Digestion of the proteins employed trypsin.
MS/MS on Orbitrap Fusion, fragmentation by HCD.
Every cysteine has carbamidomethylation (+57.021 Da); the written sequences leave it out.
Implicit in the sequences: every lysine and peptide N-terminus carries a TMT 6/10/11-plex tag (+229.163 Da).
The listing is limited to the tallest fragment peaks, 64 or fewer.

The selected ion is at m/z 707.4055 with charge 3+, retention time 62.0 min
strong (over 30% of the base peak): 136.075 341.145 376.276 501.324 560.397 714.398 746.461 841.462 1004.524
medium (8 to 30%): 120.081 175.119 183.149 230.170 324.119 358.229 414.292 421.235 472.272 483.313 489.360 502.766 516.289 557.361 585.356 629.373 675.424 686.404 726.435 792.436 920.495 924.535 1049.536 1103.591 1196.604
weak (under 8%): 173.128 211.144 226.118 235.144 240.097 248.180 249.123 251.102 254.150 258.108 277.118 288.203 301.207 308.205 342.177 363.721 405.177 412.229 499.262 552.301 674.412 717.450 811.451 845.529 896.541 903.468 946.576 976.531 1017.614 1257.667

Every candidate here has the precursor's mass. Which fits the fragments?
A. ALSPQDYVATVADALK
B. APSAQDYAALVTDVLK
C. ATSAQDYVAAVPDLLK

Select A (ALSPQDYVATVADALK).

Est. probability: 99%
Fragment matches: imm Y = 136.075 | internal PQ = 226.118 | cleaved tag = 230.170 | internal ADA = 258.108 | b1 = 301.207 | internal PQD = 341.145 | y1 = 376.276 | b2 = 414.292 | b3-H2O = 483.313 | y2 = 489.360 | b3 = 501.324 | y3 = 560.397 | y4 = 675.424 | b5 = 726.435 | y5 = 746.461 | b6 = 841.462 | y6 = 845.529 | y7 = 946.576 | a7 = 976.531 | b7 = 1004.524 | y8 = 1017.614 | b8 = 1103.591 | b10-H2O = 1257.667